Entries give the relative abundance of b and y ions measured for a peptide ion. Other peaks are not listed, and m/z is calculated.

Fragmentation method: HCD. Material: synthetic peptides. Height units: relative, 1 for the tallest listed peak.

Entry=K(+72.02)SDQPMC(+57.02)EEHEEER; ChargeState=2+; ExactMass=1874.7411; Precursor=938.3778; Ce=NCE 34
mass/charge;Abund;Annotation
175.119;1.00;y(1)
304.162;0.15;y(2)
403.182;0.17;b(3)
828.348;0.33;y(6)

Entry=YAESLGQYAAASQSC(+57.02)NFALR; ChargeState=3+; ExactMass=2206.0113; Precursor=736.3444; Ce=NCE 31
mass/charge;Abund;Annotation
175.119;0.78;y(1)
235.108;0.40;b(2)
253.658;0.02;y(4)(2+)
288.203;0.14;y(2)
359.240;0.27;y(3)
364.150;0.23;b(3)
390.695;0.16;y(6)(2+)
434.211;0.01;y(7)(2+)
451.182;0.09;b(4)
498.240;0.19;y(8)(2+)
506.309;0.10;y(4)
564.266;0.07;b(5)
620.352;0.34;y(5)
621.288;0.07;b(6)
749.346;0.08;b(7)
780.382;0.33;y(6)
867.414;1.00;y(7)
912.410;0.21;b(8)
983.447;0.21;b(9)
995.473;0.34;y(8)
1054.484;0.02;b(10)
1082.505;0.51;y(9)
1125.521;0.14;b(11)
1153.542;0.19;y(10)
1212.553;0.04;b(12)
1224.579;0.13;y(11)
1295.616;0.08;y(12)

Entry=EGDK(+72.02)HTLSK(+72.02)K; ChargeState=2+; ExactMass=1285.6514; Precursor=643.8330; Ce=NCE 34
mass/charge;Abund;Annotation
147.113;0.56;y(1)
187.071;0.02;b(2)
302.098;0.03;b(3)
347.229;0.60;y(2)
393.229;0.17;y(6)(2+)
434.261;0.82;y(3)
493.287;0.52;y(7)(2+)
502.214;0.08;b(4)
547.345;0.43;y(4)
550.801;0.14;y(8)(2+)
579.312;0.31;y(9)(2+)
639.273;0.29;b(5)
648.393;1.00;y(5)
740.321;0.23;b(6)
785.452;0.82;y(6)
853.405;0.19;b(7)
940.437;0.21;b(8)
985.568;0.10;y(7)
1100.595;0.06;y(8)
1140.553;0.13;b(9)
1157.616;0.04;y(9)

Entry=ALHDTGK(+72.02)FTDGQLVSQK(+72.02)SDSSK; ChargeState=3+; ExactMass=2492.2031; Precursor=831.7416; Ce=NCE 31
mass/charge;Abund;Annotation
147.113;0.12;y(1)
185.128;0.04;b(2)
234.145;0.14;y(2)
321.177;0.09;y(3)
322.187;0.08;b(3)
398.203;0.09;b(7)(2+)
436.204;0.10;y(4)
437.214;0.22;b(4)
469.725;0.09;y(8)(2+)
471.738;0.01;b(8)(2+)
519.259;0.02;y(9)(2+)
522.261;0.12;b(9)(2+)
523.236;0.37;y(5)
538.262;0.09;b(5)
579.775;0.05;b(10)(2+)
595.283;0.02;b(6)
608.286;0.16;b(11)(2+)
668.341;0.02;y(12)(2+)
672.315;0.13;b(12)(2+)
723.352;0.33;y(6)
728.857;0.16;b(13)(2+)
778.391;0.06;b(14)(2+)
795.400;0.34;b(7)
849.913;0.04;y(15)(2+)
851.411;0.16;y(7)
938.443;1.00;y(8)
942.468;0.24;b(8)
1029.510;0.01;b(18)(2+)
1037.511;0.47;y(9)
1043.516;0.07;b(9)
1130.540;0.04;b(20)(2+)
1150.595;0.34;y(10)
1158.543;0.06;b(10)
1215.564;0.06;b(11)
1278.654;0.01;y(11)
1335.675;0.03;y(12)
1343.623;0.20;b(12)
1450.702;0.02;y(13)
1456.707;0.09;b(13)
1555.775;0.03;b(14)
1642.807;0.02;b(15)

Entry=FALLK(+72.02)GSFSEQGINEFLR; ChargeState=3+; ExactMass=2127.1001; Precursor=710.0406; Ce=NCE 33
mass/charge;Abund;Annotation
175.119;0.22;y(1)
219.113;0.32;b(2)
288.203;0.10;y(2)
332.197;0.29;b(3)
339.682;0.01;y(5)(2+)
395.229;0.02;b(7)(2+)
396.224;0.01;y(6)(2+)
435.271;0.22;y(3)
445.281;0.09;b(4)
564.314;0.19;y(4)
645.397;0.12;b(5)
678.357;0.84;y(5)
702.419;0.05;b(6)
789.451;0.06;b(7)
791.441;0.22;y(6)
842.420;0.01;y(14)(2+)
848.462;1.00;y(7)
936.519;0.03;b(8)
976.521;0.37;y(8)
1023.551;0.02;b(9)
1105.564;0.09;y(9)
1152.594;0.02;b(10)
1192.596;0.13;y(10)
1337.674;0.02;b(12)
1339.664;0.03;y(11)
1426.696;0.01;y(12)
1483.718;0.04;y(13)

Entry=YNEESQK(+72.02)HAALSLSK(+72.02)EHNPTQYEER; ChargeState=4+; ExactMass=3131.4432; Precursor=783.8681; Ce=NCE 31
mass/charge;Abund;Annotation
175.119;1.00;y(1)
278.114;0.88;b(2)
387.172;0.01;b(9)(3+)
407.156;0.15;b(3)
461.717;0.08;y(7)(2+)
530.578;0.16;y(12)(3+)
536.199;0.07;b(4)
568.273;0.21;y(13)(3+)
587.268;0.16;y(9)(2+)
597.283;0.54;y(14)(3+)
682.336;0.02;y(17)(3+)
724.326;0.01;y(5)
728.022;0.13;y(18)(3+)
772.373;0.06;b(13)(2+)
794.728;0.03;y(19)(3+)
795.363;0.14;y(12)(2+)
815.889;0.05;b(14)(2+)
866.424;0.62;y(21)(3+)
895.421;0.41;y(14)(2+)
909.439;0.19;y(22)(3+)
922.427;0.48;y(7)
951.405;0.02;b(7)
951.963;0.24;y(15)(2+)
952.453;0.29;y(23)(3+)
987.482;0.38;y(16)(2+)
990.467;0.22;y(24)(3+)
1023.000;0.20;y(17)(2+)
1036.469;0.38;y(8)
1091.530;0.38;y(18)(2+)
1173.528;0.07;y(9)
1191.588;0.02;y(19)(2+)
1302.571;0.05;y(10)
1350.630;0.01;b(22)(2+)
1502.687;0.04;y(11)
1589.719;0.06;y(12)